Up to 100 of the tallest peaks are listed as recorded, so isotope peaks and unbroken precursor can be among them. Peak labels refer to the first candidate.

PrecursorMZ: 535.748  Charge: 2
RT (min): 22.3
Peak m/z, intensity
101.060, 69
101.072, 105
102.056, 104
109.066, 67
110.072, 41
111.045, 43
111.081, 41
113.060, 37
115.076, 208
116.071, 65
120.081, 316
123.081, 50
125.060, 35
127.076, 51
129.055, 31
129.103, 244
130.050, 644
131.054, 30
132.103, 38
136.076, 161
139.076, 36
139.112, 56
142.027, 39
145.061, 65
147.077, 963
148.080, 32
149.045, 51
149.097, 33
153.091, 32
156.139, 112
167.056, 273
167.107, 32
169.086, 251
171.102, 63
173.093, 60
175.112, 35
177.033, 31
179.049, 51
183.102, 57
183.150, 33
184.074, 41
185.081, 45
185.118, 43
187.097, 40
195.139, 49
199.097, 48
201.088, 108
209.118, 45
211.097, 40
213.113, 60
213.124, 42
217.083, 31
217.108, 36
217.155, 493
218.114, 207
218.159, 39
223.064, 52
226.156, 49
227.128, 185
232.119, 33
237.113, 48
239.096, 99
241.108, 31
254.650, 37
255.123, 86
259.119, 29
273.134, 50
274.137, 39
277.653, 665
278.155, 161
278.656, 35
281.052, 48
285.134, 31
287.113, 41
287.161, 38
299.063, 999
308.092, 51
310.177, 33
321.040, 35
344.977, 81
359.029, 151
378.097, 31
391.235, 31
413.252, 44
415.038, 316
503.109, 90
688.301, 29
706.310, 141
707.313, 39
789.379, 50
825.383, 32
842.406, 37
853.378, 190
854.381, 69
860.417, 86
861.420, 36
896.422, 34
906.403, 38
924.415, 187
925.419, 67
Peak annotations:
147.08,y1 +Q
218.11,y2 +A
706.31,b6
853.38,b7 +F
924.42,b8 +A
130.05,y1-NH3
201.09,y2-NH3
213.12,b2-NH3
688.30,b6-H2O
789.38,b7-CH4SO
860.42,b8-CH4SO
906.40,b8-H2O
825.38,a7
896.42,a8
378.10,M(+15.99)DD internal
101.07,immonium Q
120.08,immonium F
131.05,y1-NH3 M+1
148.08,y1 M+1
707.31,b6 M+1
854.38,b7 M+1
861.42,b8-CH4SO M+1
925.42,b8 M+1
Leading candidate: KTVM(+15.99)DDFAQ
Est. probability: 98%
Mods: oxidation on M4
Share of listed intensity explained: 32%
Cleavages seen: 3 of 8
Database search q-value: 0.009
Protein: Albumin (Alb, P07724)
Residues: 569-577
Organism: Mus musculus
Neutral mass: 1069.481 Da
Order not fixed by the main ion series: K1-D6

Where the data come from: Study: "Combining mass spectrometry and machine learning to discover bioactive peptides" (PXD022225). Organism: Mus musculus. Peptidome map of seven metabolically active mouse tissues (liver, muscle, ileum, brain, pancreas, epididymal and subcutaneous fat) from four diabetes-research mouse groups: leptin receptor-deficient db/db versus db/+ on C57BL/KS, and C57BL/6J on low-fat versus high-fat diet, with 12 animals per group. The data were used to train a machine learning model that ranks candidate bioactive peptides, some of which were then tested for function. Conditions of this sample: material: brain; strain: C57BL/KS; genotype: Lepr db/+; health: lean control; time: age 15 weeks. Keep in mind that nobody digested this sample with a protease before measuring it. MS/MS fragmentation: HCD.